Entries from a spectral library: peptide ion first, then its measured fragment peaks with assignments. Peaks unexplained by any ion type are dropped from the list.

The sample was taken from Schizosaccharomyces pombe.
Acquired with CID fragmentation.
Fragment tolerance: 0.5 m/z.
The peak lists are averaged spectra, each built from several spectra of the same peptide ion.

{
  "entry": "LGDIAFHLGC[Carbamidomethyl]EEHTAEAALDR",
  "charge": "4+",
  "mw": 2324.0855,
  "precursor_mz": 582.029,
  "m_z": [286.1,474.2,545.5,619.5,637.3,643.3,681.0,713.1,719.3,730.1,738.4,745.4,786.3,891.1,926.6],
  "rel_int": [0.05,0.03,0.03,0.11,0.10,0.38,0.18,0.19,0.85,0.11,1.00,0.03,0.09,0.02,0.04],
  "annotation": ["b3","y4","y5","y16^3+","y17-18^3+","y17^3+","y18^3+","y19-18^3+","y19^3+","y13^2+","y20^3+","y7","y14^2+","b16^2+","b17^2+"]
}
Estimated confidence: confident